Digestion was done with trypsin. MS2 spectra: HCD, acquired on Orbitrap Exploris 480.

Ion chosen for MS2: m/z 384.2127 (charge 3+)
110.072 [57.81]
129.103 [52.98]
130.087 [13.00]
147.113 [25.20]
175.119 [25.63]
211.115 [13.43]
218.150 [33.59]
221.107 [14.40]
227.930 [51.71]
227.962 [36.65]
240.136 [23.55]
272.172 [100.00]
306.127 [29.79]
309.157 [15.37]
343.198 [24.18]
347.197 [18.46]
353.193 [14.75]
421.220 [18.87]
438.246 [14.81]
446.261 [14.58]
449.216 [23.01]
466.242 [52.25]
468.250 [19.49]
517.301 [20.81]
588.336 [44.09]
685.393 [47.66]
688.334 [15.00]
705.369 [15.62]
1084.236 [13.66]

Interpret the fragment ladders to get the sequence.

Precursor record: m/z 384.2127 | charge 3+ | neutral mass 1149.616 Da.

Here is the y series, read from the C-terminus and starting from water plus a proton (19.018):
y1 147.113: +128.095 = K
y2 218.150: +71.037 = A
y3 347.197: +129.047 = E
y4 446.261: +99.064 = V
y5 517.301: +71.040 = A
y6 588.336: +71.035 = A
y7 685.393: +97.057 = P
Remaining mass between the last y ion and MH+: 465.23 = a gap of unknown composition

b fragments, read from the N-terminus, starting with one proton (1.007):
b? 466.242: +465.235 = a gap of unknown composition
b? 705.369: +239.127 = a gap of unknown composition

So far the sequence reads (465.235 Da)PAAVEAK, with masses in place of the unread parts.

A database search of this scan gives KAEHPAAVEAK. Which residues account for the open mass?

465.235 Da is KAEH, whose residues add up to 465.234.
Calculated mass 1149.614 Da; observed 1149.616 Da.

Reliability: firm, 99%
What each peak is: 110.072 immonium H, 129.103 y1-H2O, 130.087 y1-NH3, 147.113 y1, 218.150 y2, 240.136 internal PAA, 309.157 b6-NH3++, 343.198 y7++, 347.197 y3, 353.193 b7++, 438.246 a4, 446.261 y4, 449.216 b4-NH3, 466.242 b4, 468.250 internal PAAVE, 517.301 y5, 588.336 y6, 685.393 y7, 688.334 b7-NH3, 705.369 b7